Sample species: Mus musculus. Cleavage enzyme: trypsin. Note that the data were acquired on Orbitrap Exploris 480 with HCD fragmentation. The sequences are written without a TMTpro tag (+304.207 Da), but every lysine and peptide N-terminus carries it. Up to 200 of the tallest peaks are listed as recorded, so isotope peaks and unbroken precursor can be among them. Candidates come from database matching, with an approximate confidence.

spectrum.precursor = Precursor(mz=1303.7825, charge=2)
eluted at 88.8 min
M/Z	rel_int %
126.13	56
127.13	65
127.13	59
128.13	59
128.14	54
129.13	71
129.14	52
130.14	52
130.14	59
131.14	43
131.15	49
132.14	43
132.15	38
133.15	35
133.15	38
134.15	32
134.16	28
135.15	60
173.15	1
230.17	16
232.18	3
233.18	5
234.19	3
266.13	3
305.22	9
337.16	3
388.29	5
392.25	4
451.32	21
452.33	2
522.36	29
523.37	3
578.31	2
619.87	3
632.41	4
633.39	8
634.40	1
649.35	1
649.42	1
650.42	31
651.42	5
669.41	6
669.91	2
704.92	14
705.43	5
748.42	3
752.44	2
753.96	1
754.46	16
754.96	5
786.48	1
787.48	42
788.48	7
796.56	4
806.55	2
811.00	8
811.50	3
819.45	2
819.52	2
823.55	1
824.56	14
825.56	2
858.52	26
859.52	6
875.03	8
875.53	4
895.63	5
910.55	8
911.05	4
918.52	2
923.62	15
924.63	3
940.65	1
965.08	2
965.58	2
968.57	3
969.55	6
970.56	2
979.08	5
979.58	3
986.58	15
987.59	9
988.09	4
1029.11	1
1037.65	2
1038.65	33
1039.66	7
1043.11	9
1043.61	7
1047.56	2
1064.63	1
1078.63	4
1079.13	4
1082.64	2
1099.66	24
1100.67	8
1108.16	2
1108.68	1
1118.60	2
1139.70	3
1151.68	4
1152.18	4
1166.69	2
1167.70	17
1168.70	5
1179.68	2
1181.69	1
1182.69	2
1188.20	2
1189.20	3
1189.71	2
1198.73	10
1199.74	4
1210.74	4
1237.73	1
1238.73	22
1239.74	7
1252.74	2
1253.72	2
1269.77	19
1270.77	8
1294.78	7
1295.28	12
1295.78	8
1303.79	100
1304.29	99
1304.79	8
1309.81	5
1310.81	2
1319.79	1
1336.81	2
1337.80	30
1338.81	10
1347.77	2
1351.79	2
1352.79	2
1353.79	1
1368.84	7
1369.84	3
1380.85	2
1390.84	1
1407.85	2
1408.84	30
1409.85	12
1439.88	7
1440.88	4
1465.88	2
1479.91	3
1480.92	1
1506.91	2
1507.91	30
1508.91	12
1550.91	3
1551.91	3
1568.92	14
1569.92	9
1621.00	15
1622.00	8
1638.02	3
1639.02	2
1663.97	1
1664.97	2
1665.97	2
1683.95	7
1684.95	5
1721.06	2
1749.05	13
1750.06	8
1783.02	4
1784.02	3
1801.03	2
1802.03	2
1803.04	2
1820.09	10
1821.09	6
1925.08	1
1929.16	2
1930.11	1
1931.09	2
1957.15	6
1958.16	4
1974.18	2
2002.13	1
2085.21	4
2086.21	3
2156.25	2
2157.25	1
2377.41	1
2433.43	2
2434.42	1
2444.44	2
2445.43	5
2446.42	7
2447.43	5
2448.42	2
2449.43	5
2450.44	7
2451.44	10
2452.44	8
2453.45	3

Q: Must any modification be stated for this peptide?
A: None to report.

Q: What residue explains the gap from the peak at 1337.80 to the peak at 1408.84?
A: The separation is 71.04, consistent with alanine (A) at residue mass 71.04.

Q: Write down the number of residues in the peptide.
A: 16 residues in total.

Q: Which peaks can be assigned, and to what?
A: 451.32 y1, 522.36 y2, 650.42 y3, 787.48 y4, 858.52 y5, 986.58 y6, 1099.66 y7, 1198.73 y8, 1269.77 y9, 1368.84 y10, 1439.88 y11, 1568.92 y12, 1683.95 y13, 1783.02 y14, 1108.16 y15 2+, 392.25 b1, 824.56 b2, 923.62 b3, 1038.65 b4, 1167.70 b5, 1238.73 b6, 1337.80 b7, 1408.84 b8, 704.92 b8 2+, 1507.91 b9, 754.46 b9 2+, 1621.00 b10, 811.00 b10 2+, 1749.05 b11, 875.03 b11 2+, 1820.09 b12, 910.55 b12 2+, 1957.15 b13, 979.08 b13 2+, 2085.21 b14, 1043.11 b14 2+, 2156.25 b15, 1078.63 b15 2+, 632.41 y3-H2O, 633.39 y3-NH3, 969.55 y6-NH3, 1082.64 y7-NH3, 1252.74 y9-NH3, 1550.91 y12-H2O, 806.55 b2-H2O, 1319.79 b7-H2O, 796.56 a2, 895.63 a3, 1139.70 a5, 1210.74 a6, 1309.81 a7, 1380.85 a8, 1479.91 a9, 1721.06 a11, 1929.16 a13, 1294.78 precursor-H2O 2+, 1295.28 precursor-NH3 2+, 1303.79 precursor 2+, 266.13 internal-HQ, 337.16 internal-QAH, 305.22 tag ion, 126.13 reporter, 127.13 reporter, 127.13 reporter, 128.13 reporter, 128.14 reporter, 129.13 reporter, 129.14 reporter, 130.14 reporter, 130.14 reporter, 131.14 reporter, 131.15 reporter, 132.14 reporter, 132.15 reporter, 133.15 reporter, 133.15 reporter, 134.15 reporter, 134.16 reporter, 135.15 reporter, 452.33 y1 isotope, 523.37 y2 isotope, 634.40 y3-NH3 isotope, 651.42 y3 isotope, 705.43 b8 2+ isotope, 754.96 b9 2+ isotope, 788.48 y4 isotope, 811.50 b10 2+ isotope, 825.56 b2 isotope, 859.52 y5 isotope, 875.53 b11 2+ isotope, 911.05 b12 2+ isotope, 924.63 b3 isotope, 970.56 y6-NH3 isotope, 979.58 b13 2+ isotope, 987.59 y6 isotope, 1039.66 b4 isotope, 1043.61 b14 2+ isotope, 1079.13 b15 2+ isotope, 1100.67 y7 isotope, 1108.68 y15 2+ isotope, 1168.70 b5 isotope, 1199.74 y8 isotope, 1239.74 b6 isotope, 1270.77 y9 isotope, 1295.78 precursor-NH3 2+ isotope, 1304.29 precursor 2+ isotope, 1304.79 precursor 2+ 2nd isotope, 1310.81 a7 isotope, 1338.81 b7 isotope, 1369.84 y10 isotope, 1409.85 b8 isotope, 1440.88 y11 isotope, 1480.92 a9 isotope, 1508.91 b9 isotope, 1551.91 y12-H2O isotope, 1569.92 y12 isotope, 1622.00 b10 isotope, 1684.95 y13 isotope, 1750.06 b11 isotope, 1784.02 y14 isotope, 1821.09 b12 isotope, 1958.16 b13 isotope, 2086.21 b14 isotope, 2157.25 b15 isotope

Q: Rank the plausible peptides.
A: SKVDEAVAVLQAHQAK
ID confidence: 99%
Runners-up: -